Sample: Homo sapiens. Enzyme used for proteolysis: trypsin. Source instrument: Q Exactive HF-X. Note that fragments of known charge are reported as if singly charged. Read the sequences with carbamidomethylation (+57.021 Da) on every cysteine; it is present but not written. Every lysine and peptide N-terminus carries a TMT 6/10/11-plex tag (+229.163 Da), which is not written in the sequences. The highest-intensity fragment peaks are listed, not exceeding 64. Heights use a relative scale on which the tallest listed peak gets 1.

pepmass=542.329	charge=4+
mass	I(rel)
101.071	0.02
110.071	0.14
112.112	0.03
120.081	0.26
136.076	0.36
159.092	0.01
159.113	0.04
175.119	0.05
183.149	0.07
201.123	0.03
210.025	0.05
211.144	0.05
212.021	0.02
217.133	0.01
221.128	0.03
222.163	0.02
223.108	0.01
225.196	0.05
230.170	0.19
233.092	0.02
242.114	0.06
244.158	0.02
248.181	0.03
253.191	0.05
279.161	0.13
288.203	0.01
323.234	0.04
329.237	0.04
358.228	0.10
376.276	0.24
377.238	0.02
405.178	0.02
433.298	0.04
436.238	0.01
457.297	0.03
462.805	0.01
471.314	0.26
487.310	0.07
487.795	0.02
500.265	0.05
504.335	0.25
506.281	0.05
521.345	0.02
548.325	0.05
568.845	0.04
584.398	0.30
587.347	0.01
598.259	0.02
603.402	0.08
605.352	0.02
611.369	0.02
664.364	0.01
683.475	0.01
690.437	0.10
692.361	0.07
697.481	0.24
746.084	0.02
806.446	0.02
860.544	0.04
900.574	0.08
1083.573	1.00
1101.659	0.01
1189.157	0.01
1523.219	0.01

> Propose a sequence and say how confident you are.
QILLYSATFPLSVQK
Probability: 0.99

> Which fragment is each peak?
mz,ion
376.276,y1
504.335,y2
603.402,y3
690.437,y4
900.574,y6
358.228,b1
471.314,b2
584.398,b3
697.481,b4
860.544,b5
487.310,y2-NH3
244.158,y2-NH3(2+)
1101.659,b8-H2O
183.149,PL-CO internal
201.123,LS internal
211.144,PL internal
101.071,immonium Q
120.081,immonium F
136.076,immonium Y
230.170,cleaved tag

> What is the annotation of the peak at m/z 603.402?
The peak at m/z 603.402 is y3: the last 3 residues (VQK), charge 1+.

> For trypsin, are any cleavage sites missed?
None present.

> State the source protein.
Probable ATP-dependent RNA helicase DDX6 (DDX6, P26196), residues 272 to 286.

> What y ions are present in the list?
y1, y2, y3, y4 and y6.